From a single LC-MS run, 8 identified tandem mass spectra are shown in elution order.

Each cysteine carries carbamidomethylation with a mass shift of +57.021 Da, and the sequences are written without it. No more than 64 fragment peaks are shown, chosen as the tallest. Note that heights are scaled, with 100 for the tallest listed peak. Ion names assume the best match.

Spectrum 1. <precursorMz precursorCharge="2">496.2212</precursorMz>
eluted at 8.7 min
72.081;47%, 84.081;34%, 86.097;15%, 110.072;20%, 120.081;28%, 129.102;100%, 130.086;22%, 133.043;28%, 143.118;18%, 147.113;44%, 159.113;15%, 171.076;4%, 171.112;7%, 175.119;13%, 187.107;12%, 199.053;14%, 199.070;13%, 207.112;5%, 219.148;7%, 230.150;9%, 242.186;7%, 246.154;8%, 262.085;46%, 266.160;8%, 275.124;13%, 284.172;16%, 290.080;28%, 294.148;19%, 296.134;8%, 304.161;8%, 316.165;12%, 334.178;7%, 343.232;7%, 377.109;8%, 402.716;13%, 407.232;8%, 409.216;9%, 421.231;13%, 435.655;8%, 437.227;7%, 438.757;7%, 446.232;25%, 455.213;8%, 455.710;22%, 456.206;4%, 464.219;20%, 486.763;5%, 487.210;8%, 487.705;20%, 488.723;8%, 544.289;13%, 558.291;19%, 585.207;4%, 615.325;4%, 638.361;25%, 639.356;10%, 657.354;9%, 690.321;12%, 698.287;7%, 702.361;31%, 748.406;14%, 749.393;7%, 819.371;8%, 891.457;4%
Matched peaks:
84.081  imm(K-NH3)
86.097  imm(L/I)
110.072  imm(H)
129.102  y1-H2O
130.086  y1-NH3
133.043  a1
147.113  y1
230.150  y2-CH4SO
262.085  a2
290.080  b2
294.148  y2
296.134  internal SAH
343.232  y3-CH4SO
377.109  b3
407.232  y3
409.216  internal SAHL
464.219  p-CH4SO++
487.210  p-H2O++
487.705  p-NH3++
544.289  y4
585.207  b5
615.325  y5
638.361  y6-CH4SO
698.287  b6
702.361  y6
Candidates, best first:
  CESAHLM(+15.99)K [secure]
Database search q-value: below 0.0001
Observed mass: 990.428 Da
Further peaks fit a co-eluting peptide: VSFVHHHK (2+, m/z 495.77): b2 187.107, y2 284.172, b3 334.178, y3 421.231, y4 558.291, y5 657.354, y7 891.457

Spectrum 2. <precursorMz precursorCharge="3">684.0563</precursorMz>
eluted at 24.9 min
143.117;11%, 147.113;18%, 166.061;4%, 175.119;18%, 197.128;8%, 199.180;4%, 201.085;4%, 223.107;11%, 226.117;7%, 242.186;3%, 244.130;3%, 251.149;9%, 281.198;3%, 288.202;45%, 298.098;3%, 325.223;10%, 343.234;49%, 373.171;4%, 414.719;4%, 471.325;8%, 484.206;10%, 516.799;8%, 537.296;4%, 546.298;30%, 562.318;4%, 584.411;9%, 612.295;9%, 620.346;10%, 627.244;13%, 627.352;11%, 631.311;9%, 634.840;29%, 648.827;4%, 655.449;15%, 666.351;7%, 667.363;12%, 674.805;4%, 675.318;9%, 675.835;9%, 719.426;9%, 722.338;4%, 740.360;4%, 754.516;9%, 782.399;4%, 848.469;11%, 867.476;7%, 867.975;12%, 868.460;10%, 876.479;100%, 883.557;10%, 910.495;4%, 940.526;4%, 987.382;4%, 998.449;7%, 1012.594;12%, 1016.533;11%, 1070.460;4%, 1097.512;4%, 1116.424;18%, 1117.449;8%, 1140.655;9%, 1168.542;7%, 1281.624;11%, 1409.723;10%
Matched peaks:
143.117  a2
147.113  y1
197.128  internal PV
242.186  internal LK
281.198  b3-H2O
325.223  y3-H2O
343.234  y3
471.325  y4
484.206  internal PEEQ
562.318  y10-NH3++
584.411  y5
612.295  internal PEEQK
627.352  y16+++
648.827  b11++
655.449  y6
740.360  internal PEEQKQ
754.516  y7
782.399  b7
867.476  y15-H2O++
867.975  y15-NH3++
876.479  y15++
883.557  y8
910.495  b8
940.526  y16++
1012.594  y9
1140.655  y10
Candidates, best first:
  GLKPEEQKQEEVALKPVK [secure]
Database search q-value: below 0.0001
Observed mass: 2049.147 Da

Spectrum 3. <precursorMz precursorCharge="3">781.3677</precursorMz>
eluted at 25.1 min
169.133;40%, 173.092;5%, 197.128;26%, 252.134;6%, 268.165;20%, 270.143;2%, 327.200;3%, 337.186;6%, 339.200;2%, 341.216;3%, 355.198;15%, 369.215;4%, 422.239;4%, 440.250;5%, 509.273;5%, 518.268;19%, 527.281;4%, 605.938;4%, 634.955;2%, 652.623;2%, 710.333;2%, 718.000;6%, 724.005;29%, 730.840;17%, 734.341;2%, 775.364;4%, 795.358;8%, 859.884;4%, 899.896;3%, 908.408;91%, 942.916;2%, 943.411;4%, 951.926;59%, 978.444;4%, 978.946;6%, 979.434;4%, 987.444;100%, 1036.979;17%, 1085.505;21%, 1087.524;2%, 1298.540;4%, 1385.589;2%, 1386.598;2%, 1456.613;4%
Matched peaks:
169.133  internal PV-CO
173.092  b2
197.128  internal PV
252.134  b3-H2O
268.165  internal PVA
270.143  b3
341.216  a4
355.198  internal PVAS
369.215  b4
422.239  b5-H2O
440.250  b5
509.273  b6-H2O
518.268  y5
527.281  b6
724.005  y21+++
730.840  y14++
734.341  y7
775.364  p-H2O+++
795.358  y15++
859.884  y16++
899.896  y17-NH3++
908.408  y17++
942.916  y18-H2O++
943.411  y18-NH3++
951.926  y18++
978.444  y19-H2O++
978.946  y19-H2O++ iso1
987.444  y19++
1036.979  y20++
1085.505  y21++
Candidates, best first:
  ATPVASPEEPSGERAETDGAQSR [probable]
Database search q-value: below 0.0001
Observed mass: 2341.081 Da

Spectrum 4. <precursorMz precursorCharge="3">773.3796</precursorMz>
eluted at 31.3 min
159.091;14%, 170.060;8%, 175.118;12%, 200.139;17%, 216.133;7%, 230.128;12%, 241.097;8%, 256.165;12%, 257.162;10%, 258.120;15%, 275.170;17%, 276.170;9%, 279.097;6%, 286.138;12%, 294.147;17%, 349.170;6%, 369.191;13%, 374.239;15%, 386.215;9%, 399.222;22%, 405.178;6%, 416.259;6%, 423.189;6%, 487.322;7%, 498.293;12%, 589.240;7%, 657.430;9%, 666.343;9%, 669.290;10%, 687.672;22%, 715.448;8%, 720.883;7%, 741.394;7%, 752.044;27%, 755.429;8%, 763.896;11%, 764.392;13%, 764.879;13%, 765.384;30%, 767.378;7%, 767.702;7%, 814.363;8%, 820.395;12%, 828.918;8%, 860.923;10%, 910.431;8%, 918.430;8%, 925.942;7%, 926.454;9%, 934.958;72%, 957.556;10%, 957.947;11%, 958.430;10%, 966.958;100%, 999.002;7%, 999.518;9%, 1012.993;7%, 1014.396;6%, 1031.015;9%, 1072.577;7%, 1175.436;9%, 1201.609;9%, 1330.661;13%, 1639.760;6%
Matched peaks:
159.091  imm(W)
230.128  a2
258.120  b2
294.147  y2
369.191  b3-NH3
386.215  b3
405.178  y3-H2O
423.189  y3
687.672  y18+++
752.044  p-CH4SO+++
767.378  p-H2O+++
767.702  p-NH3+++
814.363  b7
828.918  y15-CH4SO++
860.923  y15++
918.430  y16++
934.958  y17-CH4SO++
957.947  y17-H2O++
958.430  y17-NH3++
966.958  y17++
999.002  y18-CH4SO++
1012.993  b18++
1031.015  y18++
Candidates, best first:
  WAKPDTDGGRPITHYTVEM(+15.99)K [probable]
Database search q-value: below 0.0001
Observed mass: 2317.117 Da

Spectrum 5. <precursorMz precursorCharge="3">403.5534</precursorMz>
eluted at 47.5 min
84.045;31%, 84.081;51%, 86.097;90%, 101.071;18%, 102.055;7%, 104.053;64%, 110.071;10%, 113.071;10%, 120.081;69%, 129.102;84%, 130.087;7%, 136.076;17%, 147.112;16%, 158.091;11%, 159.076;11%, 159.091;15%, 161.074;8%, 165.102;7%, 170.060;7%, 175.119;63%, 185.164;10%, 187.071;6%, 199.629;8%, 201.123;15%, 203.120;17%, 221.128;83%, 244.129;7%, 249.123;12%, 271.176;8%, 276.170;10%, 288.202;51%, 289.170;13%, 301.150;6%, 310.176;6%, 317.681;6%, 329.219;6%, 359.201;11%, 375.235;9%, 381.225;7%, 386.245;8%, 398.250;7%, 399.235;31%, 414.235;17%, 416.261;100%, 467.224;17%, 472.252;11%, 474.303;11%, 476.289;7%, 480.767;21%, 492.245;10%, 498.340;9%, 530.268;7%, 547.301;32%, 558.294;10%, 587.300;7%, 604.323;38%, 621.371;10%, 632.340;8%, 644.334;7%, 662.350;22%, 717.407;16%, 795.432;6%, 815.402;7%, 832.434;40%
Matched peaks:
84.045  imm(Q-NH3)
84.081  imm(K-NH3)
86.097  imm(L/I)
101.071  imm(Q)
104.053  imm(M)
120.081  imm(F)
158.091  y1-NH3
175.119  y1
221.128  a2
244.129  internal KD
249.123  b2
271.176  y2-NH3
276.170  internal FK
288.202  y2
398.250  y3-H2O
399.235  y3-NH3
414.235  internal KDLG
416.261  y3
472.252  y8-NH3++
480.767  y8++
492.245  b4
547.301  y4
587.300  y5-NH3
604.323  y5
644.334  b6-H2O
662.350  b6
717.407  y6
815.402  y7-NH3
832.434  y7
Candidates, best first:
  TFKDLGMQLR [secure]
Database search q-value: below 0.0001
Observed mass: 1207.638 Da

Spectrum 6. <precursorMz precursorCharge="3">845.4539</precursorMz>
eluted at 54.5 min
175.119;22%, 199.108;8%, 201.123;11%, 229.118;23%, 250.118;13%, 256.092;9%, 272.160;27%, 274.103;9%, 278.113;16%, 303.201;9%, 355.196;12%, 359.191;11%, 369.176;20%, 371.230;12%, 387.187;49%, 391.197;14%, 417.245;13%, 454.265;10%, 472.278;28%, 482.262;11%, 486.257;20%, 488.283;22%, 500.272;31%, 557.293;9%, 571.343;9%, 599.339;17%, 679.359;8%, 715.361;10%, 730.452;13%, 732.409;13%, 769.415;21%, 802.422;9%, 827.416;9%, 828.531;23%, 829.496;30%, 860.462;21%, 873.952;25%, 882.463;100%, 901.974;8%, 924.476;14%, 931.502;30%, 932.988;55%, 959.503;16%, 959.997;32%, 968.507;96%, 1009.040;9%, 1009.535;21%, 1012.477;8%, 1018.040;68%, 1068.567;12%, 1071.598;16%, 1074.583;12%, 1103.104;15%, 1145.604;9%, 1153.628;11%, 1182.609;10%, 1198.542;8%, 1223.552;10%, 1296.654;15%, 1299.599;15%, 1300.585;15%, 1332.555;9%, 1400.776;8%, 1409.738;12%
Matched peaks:
199.108  internal TP
201.123  a2
229.118  b2
256.092  internal DTG-H2O
272.160  internal TGL
274.103  internal DTG
303.201  y3
355.196  internal PEK
359.191  a4
369.176  b4-H2O
371.230  internal EKL
387.187  b4
417.245  y4
472.278  a5
482.262  b5-H2O
488.283  y5
500.272  b5
571.343  a6
599.339  b6
732.409  y7
769.415  y14++
802.422  b15++
860.462  y8
873.952  y16-NH3++
882.463  y16++
901.974  b17++
924.476  y17-NH3++
931.502  y9
932.988  y17++
959.503  y18-H2O++
959.997  y18-NH3++
968.507  y18++
1009.040  y19-H2O++
1009.535  y19-NH3++
1018.040  y19++
1068.567  y10
1074.583  y20++
1103.104  y21++
1153.628  y22++
1182.609  y11
1296.654  y12
1409.738  y13
Candidates, best first:
  LDTGLVATPEKLNNHAQMIANGVK [secure]
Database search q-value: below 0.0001
Observed mass: 2533.340 Da

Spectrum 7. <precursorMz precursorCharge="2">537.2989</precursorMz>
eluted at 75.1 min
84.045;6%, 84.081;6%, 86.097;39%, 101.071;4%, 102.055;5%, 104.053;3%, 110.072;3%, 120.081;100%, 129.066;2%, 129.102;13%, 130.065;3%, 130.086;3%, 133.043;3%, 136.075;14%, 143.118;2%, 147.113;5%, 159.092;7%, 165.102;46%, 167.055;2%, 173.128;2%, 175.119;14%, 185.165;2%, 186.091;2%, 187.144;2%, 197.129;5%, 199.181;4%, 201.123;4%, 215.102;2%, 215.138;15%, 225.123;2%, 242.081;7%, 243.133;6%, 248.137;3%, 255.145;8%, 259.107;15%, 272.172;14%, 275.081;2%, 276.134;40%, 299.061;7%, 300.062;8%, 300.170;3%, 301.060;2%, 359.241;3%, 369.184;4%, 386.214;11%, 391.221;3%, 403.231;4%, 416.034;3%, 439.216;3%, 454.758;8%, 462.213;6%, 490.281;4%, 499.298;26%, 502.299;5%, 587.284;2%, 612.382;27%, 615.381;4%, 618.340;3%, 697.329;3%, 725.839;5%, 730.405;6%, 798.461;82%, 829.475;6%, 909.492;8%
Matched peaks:
84.045  imm(Q-NH3)
86.097  imm(L/I)
101.071  imm(Q)
120.081  imm(F)
159.092  imm(W)
175.119  y1
248.137  a2
255.145  y2-NH3
259.107  b2-NH3
272.172  y2
276.134  b2
300.170  internal WL
369.184  y3-NH3
386.214  y3
391.221  y6-NH3++
462.213  b3
499.298  y4
612.382  y5
798.461  y6
909.492  y7-NH3
Candidates, best first:
  FQWLLNPR [secure]
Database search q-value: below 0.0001
Observed mass: 1072.583 Da
Further peaks fit a co-eluting peptide: EIVDLVLDR (2+, m/z 536.30): b2 243.133, y3 403.231, y4 502.299, y5 615.381, y6 730.405, y7 829.475

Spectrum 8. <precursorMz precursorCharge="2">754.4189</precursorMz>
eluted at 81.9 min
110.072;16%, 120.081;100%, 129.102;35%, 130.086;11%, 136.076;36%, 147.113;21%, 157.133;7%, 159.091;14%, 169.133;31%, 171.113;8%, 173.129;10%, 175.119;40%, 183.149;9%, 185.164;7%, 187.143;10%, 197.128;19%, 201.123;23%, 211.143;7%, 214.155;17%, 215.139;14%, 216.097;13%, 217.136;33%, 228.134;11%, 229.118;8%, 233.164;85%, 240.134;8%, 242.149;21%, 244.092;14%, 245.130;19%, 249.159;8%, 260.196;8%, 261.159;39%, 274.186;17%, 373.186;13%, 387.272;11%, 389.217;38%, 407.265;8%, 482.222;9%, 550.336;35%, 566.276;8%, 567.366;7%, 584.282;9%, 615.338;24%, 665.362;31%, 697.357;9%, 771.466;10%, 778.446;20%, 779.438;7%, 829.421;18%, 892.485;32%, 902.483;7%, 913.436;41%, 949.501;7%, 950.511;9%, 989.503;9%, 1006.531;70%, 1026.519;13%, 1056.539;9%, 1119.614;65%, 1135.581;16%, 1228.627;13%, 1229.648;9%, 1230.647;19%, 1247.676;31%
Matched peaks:
120.081  imm(F)
136.076  imm(Y)
175.119  y1
201.123  internal LD-CO
214.155  internal LQ-CO
228.134  internal LN
229.118  internal LD
233.164  a2
242.149  internal LQ
261.159  b2
274.186  y2
387.272  y3
389.217  b3
550.336  y4
615.338  y10-H2O++
665.362  y5
778.446  y6
892.485  y7
989.503  y8-NH3
1006.531  y8
1119.614  y9
1229.648  y10-H2O
1230.647  y10-NH3
1247.676  y10
Candidates, best first:
  FLQLNNLDYIVR [secure]
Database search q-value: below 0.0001
Observed mass: 1506.823 Da

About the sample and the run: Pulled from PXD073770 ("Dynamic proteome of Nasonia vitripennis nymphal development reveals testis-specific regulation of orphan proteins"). The analysed material came from Nasonia vitripennis. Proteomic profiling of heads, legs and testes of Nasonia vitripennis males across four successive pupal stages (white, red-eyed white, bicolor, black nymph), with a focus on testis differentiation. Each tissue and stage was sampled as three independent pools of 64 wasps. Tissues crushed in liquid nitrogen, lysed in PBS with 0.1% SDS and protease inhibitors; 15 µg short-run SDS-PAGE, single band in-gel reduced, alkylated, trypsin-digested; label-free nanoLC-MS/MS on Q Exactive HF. The proteins underwent trypsin digestion. Acquired on Q Exactive HF.